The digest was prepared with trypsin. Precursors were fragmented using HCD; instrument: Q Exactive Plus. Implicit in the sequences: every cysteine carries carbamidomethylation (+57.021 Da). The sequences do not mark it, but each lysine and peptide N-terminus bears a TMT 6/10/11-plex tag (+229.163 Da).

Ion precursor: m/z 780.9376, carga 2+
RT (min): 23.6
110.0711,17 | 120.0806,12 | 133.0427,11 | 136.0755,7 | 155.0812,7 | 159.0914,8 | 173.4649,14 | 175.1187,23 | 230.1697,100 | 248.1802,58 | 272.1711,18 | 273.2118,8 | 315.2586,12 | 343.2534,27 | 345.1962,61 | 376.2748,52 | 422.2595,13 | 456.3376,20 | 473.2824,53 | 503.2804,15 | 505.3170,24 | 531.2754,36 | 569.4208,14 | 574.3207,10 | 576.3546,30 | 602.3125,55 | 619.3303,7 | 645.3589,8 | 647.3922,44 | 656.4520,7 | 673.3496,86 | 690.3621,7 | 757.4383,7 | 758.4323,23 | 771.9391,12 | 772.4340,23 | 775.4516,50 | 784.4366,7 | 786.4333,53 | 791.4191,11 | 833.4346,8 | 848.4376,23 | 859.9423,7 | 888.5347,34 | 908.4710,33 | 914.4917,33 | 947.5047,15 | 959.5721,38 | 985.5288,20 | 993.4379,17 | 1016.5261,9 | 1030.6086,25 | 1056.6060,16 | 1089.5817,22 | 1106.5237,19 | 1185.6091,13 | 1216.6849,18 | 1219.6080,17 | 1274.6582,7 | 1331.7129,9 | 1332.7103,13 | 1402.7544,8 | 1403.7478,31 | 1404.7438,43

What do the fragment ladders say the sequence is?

The precursor at m/z 780.9376, charge 2+, has a neutral mass of 1559.861 Da.

We read the y series from the C-terminus, starting from water plus a proton (19.018):
y1 376.2748: +357.2570 = K(+229.16)
y2 505.3170: +129.0422 = E
y3 576.3546: +71.0376 = A
y4 647.3922: +71.0376 = A
y5 775.4516: +128.0594 = Q
y6 888.5347: +113.0831 = L/I
y7 959.5721: +71.0374 = A
y8 1030.6086: +71.0365 = A
y9 1216.6849: +186.0763 = W
Intact peptide (MH+) less the final y ion: 344.18 = D with the terminal +229.16

In the b series, reading runs from the N-terminus and begins at a proton (1.007):
b1 345.1962: +344.1889 = D with the terminal +229.16
b2 531.2754: +186.0792 = W
b3 602.3125: +71.0371 = A
b4 673.3496: +71.0371 = A
b5 786.4333: +113.0837 = L/I
b6 914.4917: +128.0584 = Q
b7 985.5288: +71.0371 = A
b9 1185.6091: +200.0803 = tentatively A + E, order unknown
What remains between the final b ion and the whole peptide (MH+, less water)? 357.25 = K(+229.16)

With a calculated mass of 1559.871 Da, DWAAIQAAEK is the matched peptide. The masses do not tell L from I, so that choice is not read from the ladders.

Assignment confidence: secure, 99%
Peak identities: 376.27 is y1, 505.32 is y2, 576.35 is y3, 647.39 is y4, 775.45 is y5, 888.53 is y6, 959.57 is y7, 1030.61 is y8, 1216.68 is y9, 345.20 is b1, 531.28 is b2, 602.31 is b3, 673.35 is b4, 786.43 is b5, 914.49 is b6, 985.53 is b7, 1185.61 is b9, 757.44 is y5-H2O, 503.28 is a2, 574.32 is a3, 645.36 is a4, 771.94 is prec-H2O++, 772.43 is prec-NH3++, 159.09 is imm(W), 230.17 is intact tag